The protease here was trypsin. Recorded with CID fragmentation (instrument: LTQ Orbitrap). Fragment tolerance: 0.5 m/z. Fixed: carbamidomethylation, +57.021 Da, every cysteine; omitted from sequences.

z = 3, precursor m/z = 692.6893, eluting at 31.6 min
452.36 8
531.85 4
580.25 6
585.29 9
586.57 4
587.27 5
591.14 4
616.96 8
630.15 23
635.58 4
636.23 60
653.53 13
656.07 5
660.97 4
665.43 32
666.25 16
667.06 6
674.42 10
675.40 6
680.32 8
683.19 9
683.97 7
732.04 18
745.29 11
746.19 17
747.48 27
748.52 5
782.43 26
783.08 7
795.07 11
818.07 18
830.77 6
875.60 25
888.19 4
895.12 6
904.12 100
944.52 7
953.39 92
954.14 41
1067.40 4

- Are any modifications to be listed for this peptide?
  Yes, it bears oxidation on M19.

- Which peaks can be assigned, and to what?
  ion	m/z
y7	747.48
y8^2+	452.36
y11^2+	616.96
y13^2+	732.04
y14^2+	782.43
y15^2+	818.07
y16^2+	875.60
y17^2+	904.12
y18^2+	953.39
y18^3+	636.23
b8	745.29
b12^2+	587.27
b13^2+	665.43
y18-H2O^2+	944.52
y7 M+1	748.52

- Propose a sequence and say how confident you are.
  AVVGDATMVDTLRPAVDAM[+15.9949]K, confident